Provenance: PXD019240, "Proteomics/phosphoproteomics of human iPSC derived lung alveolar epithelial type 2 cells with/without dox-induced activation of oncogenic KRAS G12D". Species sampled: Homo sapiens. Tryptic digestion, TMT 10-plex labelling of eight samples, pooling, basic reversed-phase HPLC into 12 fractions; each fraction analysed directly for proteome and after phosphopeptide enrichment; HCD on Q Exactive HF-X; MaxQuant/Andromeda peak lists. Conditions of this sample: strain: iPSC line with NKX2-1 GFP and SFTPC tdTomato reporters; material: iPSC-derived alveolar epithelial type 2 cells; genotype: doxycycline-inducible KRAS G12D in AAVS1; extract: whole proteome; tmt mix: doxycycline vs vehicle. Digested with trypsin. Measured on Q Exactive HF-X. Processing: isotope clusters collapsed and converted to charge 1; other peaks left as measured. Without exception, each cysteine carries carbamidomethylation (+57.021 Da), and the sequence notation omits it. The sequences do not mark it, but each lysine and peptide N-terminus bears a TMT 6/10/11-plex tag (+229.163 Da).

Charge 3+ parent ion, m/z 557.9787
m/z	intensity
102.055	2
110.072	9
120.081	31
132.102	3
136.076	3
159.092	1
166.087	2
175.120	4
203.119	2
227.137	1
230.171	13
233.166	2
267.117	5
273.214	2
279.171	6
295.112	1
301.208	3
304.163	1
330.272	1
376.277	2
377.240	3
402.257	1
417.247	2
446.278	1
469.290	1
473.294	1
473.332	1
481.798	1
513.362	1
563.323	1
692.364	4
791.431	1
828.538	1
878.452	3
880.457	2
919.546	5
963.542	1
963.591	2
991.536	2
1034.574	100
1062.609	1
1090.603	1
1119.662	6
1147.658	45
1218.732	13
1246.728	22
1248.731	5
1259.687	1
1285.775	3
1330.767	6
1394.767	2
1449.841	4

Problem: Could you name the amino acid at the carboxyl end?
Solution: Leucine or isoleucine, i.e. L/I.

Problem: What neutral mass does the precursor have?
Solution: First m/z − 1.00728, then × 3: 1670.914 Da.

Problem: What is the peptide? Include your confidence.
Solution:
* ATCKDLVM(+15.99)FI (prob. 99%)

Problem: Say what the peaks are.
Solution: [(132.102, "y1"), (279.171, "y2"), (301.208, "b1"), (402.257, "b2"), (919.546, "b4"), (1034.574, "b5"), (1147.658, "b6"), (1246.728, "b7"), (273.214, "a1"), (1119.662, "a6"), (1218.732, "a7"), (267.117, "internal-M(+15.99)F-28"), (295.112, "internal-M(+15.99)F"), (473.294, "internal-KD"), (120.081, "immonium F"), (230.171, "tag ion")]

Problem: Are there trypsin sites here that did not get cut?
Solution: The chain stayed uncut after K4, which makes 1.

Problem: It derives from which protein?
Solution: Adenylate kinase 2, mitochondrial (AK2, P54819), residues 230 to 239.